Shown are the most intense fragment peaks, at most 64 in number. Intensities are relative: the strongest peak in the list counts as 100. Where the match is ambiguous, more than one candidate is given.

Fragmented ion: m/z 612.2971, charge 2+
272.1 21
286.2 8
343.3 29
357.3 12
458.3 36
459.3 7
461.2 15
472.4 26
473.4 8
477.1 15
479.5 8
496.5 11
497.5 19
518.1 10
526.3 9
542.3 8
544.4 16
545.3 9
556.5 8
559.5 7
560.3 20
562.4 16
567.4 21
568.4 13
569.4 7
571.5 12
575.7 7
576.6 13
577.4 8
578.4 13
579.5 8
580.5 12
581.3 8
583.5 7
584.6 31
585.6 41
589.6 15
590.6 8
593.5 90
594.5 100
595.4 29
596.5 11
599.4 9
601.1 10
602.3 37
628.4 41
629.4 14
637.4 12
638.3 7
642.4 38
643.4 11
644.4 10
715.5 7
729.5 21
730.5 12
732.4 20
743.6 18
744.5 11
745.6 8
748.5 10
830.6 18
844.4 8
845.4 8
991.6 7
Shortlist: no confident match
Observed mass: 1222.580 Da

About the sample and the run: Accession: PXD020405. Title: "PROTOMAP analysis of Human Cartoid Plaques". The sample was prepared from Homo sapiens. The study compares the proteome of ruptured (ulcerated) regions of human carotid atherosclerotic plaques with stable plaque tissue from the same specimens, using the PROTOMAP approach. Proteins were cut into peptides with trypsin. Peptides were fragmented with CID. Fragment tolerance: 0.5 m/z.